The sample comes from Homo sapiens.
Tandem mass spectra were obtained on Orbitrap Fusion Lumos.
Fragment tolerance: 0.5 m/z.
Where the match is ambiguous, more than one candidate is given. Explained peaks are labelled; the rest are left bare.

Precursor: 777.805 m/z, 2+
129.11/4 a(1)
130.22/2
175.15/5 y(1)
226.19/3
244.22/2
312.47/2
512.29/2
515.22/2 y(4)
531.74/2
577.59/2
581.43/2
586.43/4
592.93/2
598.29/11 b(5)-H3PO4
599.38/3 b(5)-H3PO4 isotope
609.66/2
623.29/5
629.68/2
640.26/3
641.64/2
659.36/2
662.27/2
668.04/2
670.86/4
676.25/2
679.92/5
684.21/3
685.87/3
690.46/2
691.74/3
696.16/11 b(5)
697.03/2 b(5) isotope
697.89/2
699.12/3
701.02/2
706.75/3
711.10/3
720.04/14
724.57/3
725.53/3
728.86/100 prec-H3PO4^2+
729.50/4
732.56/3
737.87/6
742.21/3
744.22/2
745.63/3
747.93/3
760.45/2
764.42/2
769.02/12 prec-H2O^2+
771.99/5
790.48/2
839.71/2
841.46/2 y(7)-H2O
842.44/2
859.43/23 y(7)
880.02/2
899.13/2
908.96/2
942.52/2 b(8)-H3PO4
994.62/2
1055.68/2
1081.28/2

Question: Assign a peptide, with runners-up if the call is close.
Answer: RQS(+79.97)EDPSC(+57.02)PNER
Assignment confidence: high